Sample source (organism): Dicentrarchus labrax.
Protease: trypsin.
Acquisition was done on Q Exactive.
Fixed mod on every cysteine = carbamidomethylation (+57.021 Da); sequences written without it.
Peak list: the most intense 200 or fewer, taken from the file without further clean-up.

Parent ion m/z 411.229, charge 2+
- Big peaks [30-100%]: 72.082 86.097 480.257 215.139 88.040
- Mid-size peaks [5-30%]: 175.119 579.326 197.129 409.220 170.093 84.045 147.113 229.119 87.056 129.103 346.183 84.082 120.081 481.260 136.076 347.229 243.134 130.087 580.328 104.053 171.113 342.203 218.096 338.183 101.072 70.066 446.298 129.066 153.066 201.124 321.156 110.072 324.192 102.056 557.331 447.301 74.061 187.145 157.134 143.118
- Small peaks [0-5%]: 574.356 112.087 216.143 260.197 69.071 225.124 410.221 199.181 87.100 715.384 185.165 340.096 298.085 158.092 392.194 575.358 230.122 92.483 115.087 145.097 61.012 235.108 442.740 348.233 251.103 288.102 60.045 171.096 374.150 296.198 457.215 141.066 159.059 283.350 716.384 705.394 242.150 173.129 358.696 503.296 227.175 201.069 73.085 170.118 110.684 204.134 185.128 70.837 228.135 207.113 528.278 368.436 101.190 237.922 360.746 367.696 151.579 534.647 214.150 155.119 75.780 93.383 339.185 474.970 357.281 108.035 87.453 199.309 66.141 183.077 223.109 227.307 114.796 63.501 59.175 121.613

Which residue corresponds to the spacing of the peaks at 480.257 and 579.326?
Difference 99.069, in line with valine (V) (residue mass 99.068).

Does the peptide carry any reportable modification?
No, none to report.

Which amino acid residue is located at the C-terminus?
Arginine, written R.

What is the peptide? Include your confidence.
#1 EIVAAYR	98%

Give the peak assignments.
72.082: imm V
73.085: imm V 13C
84.045: imm E-18
86.097: imm L/I
87.100: imm L/I 13C
102.056: a1
112.087: imm R-17
136.076: imm Y
143.118: int VA-28
158.092: y1-17
171.113: int VA
175.119: y1
207.113: int AY-28
215.139: a2
216.143: a2 13C
225.124: b2-18
235.108: int AY
242.150: int VAA
243.134: b2
321.156: y2-17
324.192: b3-18
338.183: y2
339.185: y2 13C
342.203: b3
392.194: y3-17
409.220: y3
410.221: y3 13C
480.257: y4
481.260: y4 13C
579.326: y5
580.328: y5 13C

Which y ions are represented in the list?
y1, y2, y3, y4 and y5.

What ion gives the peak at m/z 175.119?
The ion y1 gives the peak at m/z 175.119; it corresponds to the last residue (R), charge 1+.